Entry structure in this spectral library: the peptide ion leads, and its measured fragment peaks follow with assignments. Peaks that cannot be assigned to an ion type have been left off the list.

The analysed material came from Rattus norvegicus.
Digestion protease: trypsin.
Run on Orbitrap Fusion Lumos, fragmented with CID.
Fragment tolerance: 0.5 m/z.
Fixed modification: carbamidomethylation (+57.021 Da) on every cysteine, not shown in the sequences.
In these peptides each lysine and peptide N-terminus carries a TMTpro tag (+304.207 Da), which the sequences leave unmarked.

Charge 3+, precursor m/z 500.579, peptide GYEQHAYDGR
158.14  34 = y1-NH3,
232.20  799 = y2,
347.21  45 = y3,
359.93  272 = y6²⁺,
362.33  49 = b1,
451.36  163 = b5-H2O²⁺,
460.60  999 = b5²⁺,
488.21  83 = y8²⁺,
510.27  201 = y4,
525.37  139 = b2,
526.42  45 = b2+i,
581.32  474 = y5,
634.81  624 = b8²⁺,
654.37  414 = b3,
655.37  194 = b3+i,
718.29  151 = y6,
782.42  440 = b4
Reliability: 99%

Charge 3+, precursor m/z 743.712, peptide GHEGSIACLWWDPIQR
377.84  96 = b5-H2O²⁺,
386.87  62 = b5²⁺,
434.38  116 = b6-H2O²⁺,
443.37  73 = b6²⁺,
478.88  235 = b7²⁺,
499.42  61 = b2,
513.37  852 = y4,
514.34  104 = y4+i,
558.91  472 = b8²⁺,
615.51  755 = b9²⁺,
628.39  455 = y5 or b3,
637.54  47 = y9²⁺,
685.48  44 = b4,
708.39  496 = b10²⁺,
801.64  392 = y13²⁺ or b11²⁺,
814.44  562 = y6,
815.48  199 = y6+i,
859.14  999 = b12²⁺,
885.49  46 = b6,
956.56  75 = b7,
964.19  104 = b14²⁺,
1000.57  517 = y7,
1001.55  222 = y7+i,
1028.20  187 = b15²⁺,
1113.61  113 = y8,
1114.58  58 = y8+i,
1273.63  84 = y9,
1274.60  41 = y9+i,
1344.68  52 = y10
Reliability: 99%